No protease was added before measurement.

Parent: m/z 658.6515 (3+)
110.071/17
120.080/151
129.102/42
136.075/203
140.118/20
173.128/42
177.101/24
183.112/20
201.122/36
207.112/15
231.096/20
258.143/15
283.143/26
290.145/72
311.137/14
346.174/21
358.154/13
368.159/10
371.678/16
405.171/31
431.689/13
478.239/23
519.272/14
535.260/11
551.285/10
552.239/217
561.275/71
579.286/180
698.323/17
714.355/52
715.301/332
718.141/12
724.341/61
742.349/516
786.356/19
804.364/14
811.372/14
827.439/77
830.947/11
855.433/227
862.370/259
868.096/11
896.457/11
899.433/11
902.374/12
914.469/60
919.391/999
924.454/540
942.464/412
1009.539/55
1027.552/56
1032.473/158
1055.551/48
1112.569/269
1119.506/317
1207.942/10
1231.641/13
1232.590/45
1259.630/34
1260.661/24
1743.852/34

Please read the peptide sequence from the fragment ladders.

Taking the precursor at m/z 658.6515 with its charge of 3+, we get a neutral mass of 1972.933 Da.

From the C-terminus, the y series, with water plus one proton (19.018) as its origin:
y2 290.145: +271.127 = a gap consistent with D + R
y3 405.171: +115.026 = D
y4 552.239: +147.068 = F
y5 715.301: +163.062 = Y
y6 862.370: +147.069 = F
y7 919.391: +57.021 = G
y8 1032.473: +113.082 = L/I
y9 1119.506: +87.033 = S
y10 1232.590: +113.084 = L/I
MH+ exceeds the last y ion by 741.35, corresponding to unidentified residues

b ladder (N-terminus first), start = proton (1.007):
b ion 478.239: +477.232 = unidentified residues
b ion 579.286: +101.047 = T
b ion 742.349: +163.063 = Y
b ion 855.433: +113.084 = L/I
b ion 942.464: +87.031 = S
b ion 1055.551: +113.087 = L/I
b ion 1112.569: +57.018 = G
b ion 1259.630: +147.061 = F

So far the sequence reads [477.232 Da]TYLSLGFYFD[271.127 Da], with masses in place of the unread parts. Each L may be isoleucine.

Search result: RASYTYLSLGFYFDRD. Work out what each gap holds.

477.232: RASY, 477.234 by calculation
271.127: RD, 271.128 by calculation
Its calculated mass is 1972.932 Da, and the precursor gives 1972.933.

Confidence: 99%
Explained peaks: 290.145 y2+; 405.171 y3+; 552.239 y4+; 715.301 y5+; 358.154 y5++; 862.370 y6+; 431.689 y6++; 919.391 y7+; 1032.473 y8+; 1119.506 y9+; 1232.590 y10+; 698.323 y11++; 478.239 b4+; 579.286 b5+; 742.349 b6+; 371.678 b6++; 855.433 b7+; 942.464 b8+; 1055.551 b9+; 1112.569 b10+; 1259.630 b11+; 561.275 b5-H2O+; 724.341 b6-H2O+; 924.454 b8-H2O+; 519.272 b9-H2O++; 714.355 a6+; 827.439 a7+; 914.469 a8+; 1027.552 a9+; 1231.641 a11+; 173.128 internal LS-CO; 183.112 internal LS-H2O; 201.122 internal LS; 258.143 internal SLG; 283.143 internal FY-CO; 311.137 internal FY; 368.159 internal GFY; 120.080 F immonium; 136.075 Y immonium